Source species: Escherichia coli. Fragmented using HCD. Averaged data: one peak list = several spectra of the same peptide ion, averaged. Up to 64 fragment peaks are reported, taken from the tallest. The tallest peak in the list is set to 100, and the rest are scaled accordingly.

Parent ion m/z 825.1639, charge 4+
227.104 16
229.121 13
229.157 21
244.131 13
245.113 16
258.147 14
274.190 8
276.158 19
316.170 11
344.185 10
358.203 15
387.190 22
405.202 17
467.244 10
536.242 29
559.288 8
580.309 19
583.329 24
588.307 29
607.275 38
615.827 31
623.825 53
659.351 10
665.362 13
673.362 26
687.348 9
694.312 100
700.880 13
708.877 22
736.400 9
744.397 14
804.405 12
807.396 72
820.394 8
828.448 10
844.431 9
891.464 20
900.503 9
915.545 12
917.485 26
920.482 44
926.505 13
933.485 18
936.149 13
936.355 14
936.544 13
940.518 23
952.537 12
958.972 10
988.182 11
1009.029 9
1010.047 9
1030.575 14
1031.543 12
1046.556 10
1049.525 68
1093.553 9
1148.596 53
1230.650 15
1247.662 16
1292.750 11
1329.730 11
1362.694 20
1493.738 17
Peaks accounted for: 276.16 = y2+ +EK | 405.20 = y3+ +E | 536.24 = y4+ +M | 607.28 = y5+ +A | 694.31 = y6+ +S | 807.40 = y7+ +I | 920.48 = y8+ +L | 1049.53 = y9+ +E | 1148.60 = y10+ +V | 1247.66 = y11+ +V | 1362.69 = y12+ +D | 1493.74 = y13+ +M | 804.41 = b7+ | 917.49 = b8+ +I | 1030.58 = b9+ +I | 580.31 = b10++ +E | 1230.65 = b11+ +A | 615.83 = b11++ | 1329.73 = b12+ +V | 665.36 = b12++ | 700.88 = b13++ +A | 736.40 = b14++ +A | 258.15 = y2-H2O+ | 387.19 = y3-H2O+ | 844.43 = b16-H2O++ | 229.12 = int VE | 244.13 = int KD
First choice: MSITKDQIIEAVAAM[+15.9949]SVMDVVELISAMEEK
Estimated probability: 0.80
Next best: MSITKDQIIEAVAAMSVM[+15.9949]DVVELISAMEEK, probability 0.10; M[+15.9949]SITKDQIIEAVAAMSVMDVVELISAMEEK, probability 0.10
The doubt is over which residue is modified.